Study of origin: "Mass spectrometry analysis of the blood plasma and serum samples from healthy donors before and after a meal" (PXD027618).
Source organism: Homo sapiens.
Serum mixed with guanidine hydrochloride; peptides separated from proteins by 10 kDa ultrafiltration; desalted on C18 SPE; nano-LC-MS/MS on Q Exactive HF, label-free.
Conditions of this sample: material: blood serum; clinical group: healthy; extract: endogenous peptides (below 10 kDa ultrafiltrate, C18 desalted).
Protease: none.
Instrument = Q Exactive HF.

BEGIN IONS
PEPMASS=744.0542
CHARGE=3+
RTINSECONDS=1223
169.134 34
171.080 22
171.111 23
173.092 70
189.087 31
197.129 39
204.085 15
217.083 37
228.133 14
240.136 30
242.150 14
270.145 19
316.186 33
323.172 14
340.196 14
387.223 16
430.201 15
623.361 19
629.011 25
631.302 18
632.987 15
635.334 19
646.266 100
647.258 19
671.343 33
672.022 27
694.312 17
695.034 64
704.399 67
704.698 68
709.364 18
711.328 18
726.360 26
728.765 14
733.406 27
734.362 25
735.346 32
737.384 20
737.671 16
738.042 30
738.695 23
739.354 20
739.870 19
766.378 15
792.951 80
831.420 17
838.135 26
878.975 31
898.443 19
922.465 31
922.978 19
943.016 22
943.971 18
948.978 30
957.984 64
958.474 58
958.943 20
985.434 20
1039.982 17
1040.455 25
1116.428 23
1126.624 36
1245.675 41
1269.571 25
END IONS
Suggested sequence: SEEKGDPNKPSGFRSVKAPVT 90%
Molecular formula: C96H156N28O33 | Error: +0.8 ppm | Bond coverage: 6 of 20 | Protein: PDZ and LIM domain protein 1 (PDLIM1, O00151) | Location: 225-245 | Organism: Homo sapiens | Order taken from the database: S1-E2, G5-D6, P7-K17, P19-T21
Matched peaks: y3 (316.186), y4 (387.223), y15²⁺ (792.951), y17²⁺ (878.975), y18²⁺ (943.016), y18³⁺ (629.011), b2 (217.083), b6 (646.266), b17²⁺ (922.465), b18²⁺ (957.984), b18-H2O²⁺ (948.978), a2 (189.087), precursor-H2O³⁺ (738.042), int. PNK (340.196)